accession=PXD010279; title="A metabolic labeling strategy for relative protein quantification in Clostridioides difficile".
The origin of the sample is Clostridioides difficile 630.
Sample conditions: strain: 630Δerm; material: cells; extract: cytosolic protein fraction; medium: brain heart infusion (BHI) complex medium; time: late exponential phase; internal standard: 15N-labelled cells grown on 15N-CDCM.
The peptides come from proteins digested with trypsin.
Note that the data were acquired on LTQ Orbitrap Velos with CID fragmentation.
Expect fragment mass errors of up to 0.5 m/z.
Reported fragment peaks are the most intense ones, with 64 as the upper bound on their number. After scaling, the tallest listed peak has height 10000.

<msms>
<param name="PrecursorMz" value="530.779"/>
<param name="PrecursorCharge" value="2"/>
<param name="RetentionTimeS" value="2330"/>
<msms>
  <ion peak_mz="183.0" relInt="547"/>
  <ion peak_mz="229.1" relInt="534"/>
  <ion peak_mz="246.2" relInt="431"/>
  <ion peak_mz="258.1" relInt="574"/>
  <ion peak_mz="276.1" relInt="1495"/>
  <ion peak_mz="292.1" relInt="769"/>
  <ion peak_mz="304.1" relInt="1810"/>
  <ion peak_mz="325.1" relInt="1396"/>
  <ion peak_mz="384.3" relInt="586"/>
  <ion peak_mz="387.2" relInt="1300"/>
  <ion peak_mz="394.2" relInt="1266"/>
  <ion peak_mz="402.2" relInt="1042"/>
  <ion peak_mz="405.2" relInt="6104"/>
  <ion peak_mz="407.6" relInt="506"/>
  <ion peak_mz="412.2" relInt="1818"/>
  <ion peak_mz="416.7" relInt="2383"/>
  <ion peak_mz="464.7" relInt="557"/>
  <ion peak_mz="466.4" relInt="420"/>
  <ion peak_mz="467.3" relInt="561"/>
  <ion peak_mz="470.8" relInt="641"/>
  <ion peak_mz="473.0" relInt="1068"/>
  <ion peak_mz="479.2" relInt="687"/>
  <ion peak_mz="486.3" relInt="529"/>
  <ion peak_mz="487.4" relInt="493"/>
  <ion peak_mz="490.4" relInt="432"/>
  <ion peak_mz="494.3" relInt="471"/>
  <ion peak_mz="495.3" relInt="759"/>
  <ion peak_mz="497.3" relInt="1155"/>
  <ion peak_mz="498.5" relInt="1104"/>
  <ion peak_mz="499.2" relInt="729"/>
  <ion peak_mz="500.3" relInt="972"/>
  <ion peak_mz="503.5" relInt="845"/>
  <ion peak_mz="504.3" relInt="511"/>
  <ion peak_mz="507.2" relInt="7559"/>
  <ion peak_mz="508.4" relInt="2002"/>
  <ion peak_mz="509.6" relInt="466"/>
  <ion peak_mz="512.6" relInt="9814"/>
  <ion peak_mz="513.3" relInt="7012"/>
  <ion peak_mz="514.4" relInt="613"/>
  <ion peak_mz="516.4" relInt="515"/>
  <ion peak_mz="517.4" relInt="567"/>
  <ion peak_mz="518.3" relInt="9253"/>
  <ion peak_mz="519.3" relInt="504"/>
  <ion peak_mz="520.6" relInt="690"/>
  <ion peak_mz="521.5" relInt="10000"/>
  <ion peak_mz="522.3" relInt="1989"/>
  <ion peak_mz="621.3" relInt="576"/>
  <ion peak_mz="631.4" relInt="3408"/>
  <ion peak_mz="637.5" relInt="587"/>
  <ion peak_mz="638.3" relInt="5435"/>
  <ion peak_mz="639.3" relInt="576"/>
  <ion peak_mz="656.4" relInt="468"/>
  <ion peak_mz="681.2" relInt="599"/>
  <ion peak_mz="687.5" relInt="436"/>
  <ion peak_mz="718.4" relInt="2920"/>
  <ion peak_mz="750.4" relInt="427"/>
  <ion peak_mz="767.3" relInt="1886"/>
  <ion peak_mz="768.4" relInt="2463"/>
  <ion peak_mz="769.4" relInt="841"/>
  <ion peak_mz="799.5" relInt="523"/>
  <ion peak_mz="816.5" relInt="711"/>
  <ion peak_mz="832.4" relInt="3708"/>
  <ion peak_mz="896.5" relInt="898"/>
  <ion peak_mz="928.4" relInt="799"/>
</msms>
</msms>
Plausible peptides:
  EVNSLLEEK, 99%
Elemental formula: C45H77N11O18
Calculated mass: 1059.5448 Da
Intensity explained: 53%
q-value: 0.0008
Assignments: 229.1 b2 | 258.1 y2-H2O | 276.1 y2 | 325.1 b3-H2O | 387.2 y3-H2O | 402.2 a4 | 405.2 y3 | 412.2 b4-H2O | 416.7 y7^2+ | 500.3 y4-H2O | 518.3 y4 | 519.3 y4 iso1 | 521.5 p-H2O^2+ | 631.4 y5 | 638.3 b6-H2O | 656.4 b6 | 718.4 y6 | 767.3 b7-H2O | 768.4 b7-NH3 | 769.4 b7-NH3 iso1 | 832.4 y7 | 896.5 b8-H2O